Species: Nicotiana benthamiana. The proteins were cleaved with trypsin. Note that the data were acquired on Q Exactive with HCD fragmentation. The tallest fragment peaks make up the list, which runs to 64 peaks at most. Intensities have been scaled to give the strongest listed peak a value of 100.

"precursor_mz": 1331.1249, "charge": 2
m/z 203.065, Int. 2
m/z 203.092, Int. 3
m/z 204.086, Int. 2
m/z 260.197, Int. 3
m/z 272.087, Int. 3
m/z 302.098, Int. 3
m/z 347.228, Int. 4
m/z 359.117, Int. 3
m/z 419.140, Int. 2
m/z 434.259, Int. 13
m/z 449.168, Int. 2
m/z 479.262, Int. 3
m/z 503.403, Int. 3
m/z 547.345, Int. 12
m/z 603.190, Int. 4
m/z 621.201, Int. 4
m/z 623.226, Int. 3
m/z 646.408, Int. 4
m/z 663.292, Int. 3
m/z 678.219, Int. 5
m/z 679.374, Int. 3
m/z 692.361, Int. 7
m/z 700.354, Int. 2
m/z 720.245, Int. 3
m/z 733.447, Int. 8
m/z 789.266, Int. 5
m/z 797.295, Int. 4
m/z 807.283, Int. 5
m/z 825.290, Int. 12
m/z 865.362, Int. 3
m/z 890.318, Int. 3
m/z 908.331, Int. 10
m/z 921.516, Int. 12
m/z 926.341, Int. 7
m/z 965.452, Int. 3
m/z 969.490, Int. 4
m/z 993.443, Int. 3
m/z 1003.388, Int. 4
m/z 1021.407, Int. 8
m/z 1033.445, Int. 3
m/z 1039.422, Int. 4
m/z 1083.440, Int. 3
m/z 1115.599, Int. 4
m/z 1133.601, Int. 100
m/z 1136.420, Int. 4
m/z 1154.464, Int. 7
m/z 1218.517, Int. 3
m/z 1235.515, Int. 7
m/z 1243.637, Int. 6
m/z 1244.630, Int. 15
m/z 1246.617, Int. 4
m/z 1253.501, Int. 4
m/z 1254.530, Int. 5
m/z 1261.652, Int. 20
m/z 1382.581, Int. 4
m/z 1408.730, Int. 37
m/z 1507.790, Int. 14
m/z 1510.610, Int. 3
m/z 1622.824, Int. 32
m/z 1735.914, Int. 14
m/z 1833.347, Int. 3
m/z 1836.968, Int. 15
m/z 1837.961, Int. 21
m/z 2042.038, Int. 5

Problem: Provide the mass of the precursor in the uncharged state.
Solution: M = (m/z − 1.00728) × 2 = 2660.235 Da.

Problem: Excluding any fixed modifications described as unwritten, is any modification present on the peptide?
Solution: No modification to report.

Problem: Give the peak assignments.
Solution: 203.07 is b2, 260.20 is y2, 272.09 is b3-H2O, 302.10 is int DEG, 347.23 is y3, 359.12 is b4-H2O, 419.14 is int SSDE, 434.26 is y4, 449.17 is int DEGF, 547.35 is y5, 603.19 is b6-H2O, 621.20 is b6, 646.41 is y6, 678.22 is b7, 733.45 is y7, 797.30 is a8, 807.28 is b8-H2O, 825.29 is b8, 908.33 is b9-H2O, 921.52 is y9, 926.34 is b9, 1021.41 is b10-H2O, 1039.42 is b10, 1115.60 is y11-H2O, 1133.60 is y11, 1136.42 is b11-H2O, 1154.46 is b11, 1235.52 is b12-H2O, 1243.64 is y12-H2O, 1244.63 is y12-NH3, 1253.50 is b12, 1261.65 is y12, 1382.58 is b13-H2O, 1408.73 is y13, 1507.79 is y14, 1510.61 is b14-H2O, 1622.82 is y15, 1735.91 is y16, 1836.97 is y17, 1837.96 is y17 iso1

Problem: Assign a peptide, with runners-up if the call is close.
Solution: DSSSDEGFTLDVFQPDSTSVLSSIK [secure]

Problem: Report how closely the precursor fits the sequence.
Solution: The theoretical value, m/z 1331.1243, yields a relative error of +0.4 ppm.

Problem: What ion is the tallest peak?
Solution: Peak at m/z 1133.601, assigned y11: the last 11 residues (PDSTSVLSSIK), charge 1+.